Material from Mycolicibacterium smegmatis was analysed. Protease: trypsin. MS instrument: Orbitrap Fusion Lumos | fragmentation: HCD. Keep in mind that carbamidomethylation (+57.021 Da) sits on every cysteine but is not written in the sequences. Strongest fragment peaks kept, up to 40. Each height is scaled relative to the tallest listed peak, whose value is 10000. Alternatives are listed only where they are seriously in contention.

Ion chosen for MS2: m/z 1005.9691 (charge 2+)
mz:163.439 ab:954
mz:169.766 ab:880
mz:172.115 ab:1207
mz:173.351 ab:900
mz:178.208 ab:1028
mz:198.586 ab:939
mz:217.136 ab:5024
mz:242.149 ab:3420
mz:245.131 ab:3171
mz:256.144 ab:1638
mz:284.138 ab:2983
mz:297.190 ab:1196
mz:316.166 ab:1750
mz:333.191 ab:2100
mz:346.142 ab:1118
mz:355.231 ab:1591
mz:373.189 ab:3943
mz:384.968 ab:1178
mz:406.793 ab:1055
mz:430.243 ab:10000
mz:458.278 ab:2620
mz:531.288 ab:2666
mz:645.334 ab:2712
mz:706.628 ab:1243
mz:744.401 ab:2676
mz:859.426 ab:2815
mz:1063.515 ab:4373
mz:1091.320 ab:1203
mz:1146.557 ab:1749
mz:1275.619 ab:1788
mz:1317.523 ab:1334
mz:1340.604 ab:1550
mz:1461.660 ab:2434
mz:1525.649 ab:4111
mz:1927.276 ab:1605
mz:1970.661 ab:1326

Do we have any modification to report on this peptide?
Yes, record oxidation on M9.

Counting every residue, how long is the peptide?
18 residues long.

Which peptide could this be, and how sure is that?
- MLAGLGEEM[Oxidation]GFDVNTPWK: 99%

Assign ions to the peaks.
a2 (217.14), internal-LAG (242.15), b2 (245.13), internal-PW-CO (256.14), internal-PW (284.14), b3 (316.17), y2 (333.19), internal-LAGL (355.23), b4 (373.19), y3 (430.24), y4 (531.29), y5 (645.33), y6 (744.40), y7 (859.43), y9 (1063.52), y10-CH4SO (1146.56), y13-CH4SO (1461.66), y13 (1525.65)